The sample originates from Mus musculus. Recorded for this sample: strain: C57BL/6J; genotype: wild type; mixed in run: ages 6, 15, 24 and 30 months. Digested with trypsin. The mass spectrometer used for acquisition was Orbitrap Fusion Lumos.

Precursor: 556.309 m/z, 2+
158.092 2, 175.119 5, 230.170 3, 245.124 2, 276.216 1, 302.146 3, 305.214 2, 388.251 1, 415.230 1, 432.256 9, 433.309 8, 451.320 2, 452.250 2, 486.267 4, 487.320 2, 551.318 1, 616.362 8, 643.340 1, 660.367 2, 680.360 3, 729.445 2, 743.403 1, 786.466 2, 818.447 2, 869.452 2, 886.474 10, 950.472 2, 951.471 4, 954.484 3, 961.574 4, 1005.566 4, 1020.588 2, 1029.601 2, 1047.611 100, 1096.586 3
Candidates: {"(+304.21)-M(+15.99)VEIGSR": 0.99}
Molecular formula: C40[13C]7H83N11[15N]2O15S
Monoisotopic mass: 1110.6028 Da
Organism: Mus musculus
Neutral mass: 1110.603 Da
Stretches of unproven order: I4-S6
Identified fragments:
m/z 175.119: y1
m/z 432.256: y4
m/z 660.367: y6
m/z 452.250: b1
m/z 551.318: b2
m/z 680.360: b3
m/z 158.092: y1-NH3
m/z 245.124: y2-NH3
m/z 302.146: y3-NH3
m/z 415.230: y4-NH3
m/z 643.340: y6-NH3
m/z 487.320: b2-CH4SO
m/z 616.362: b3-CH4SO
m/z 729.445: b4-CH4SO
m/z 786.466: b5-CH4SO
m/z 305.214: whole tag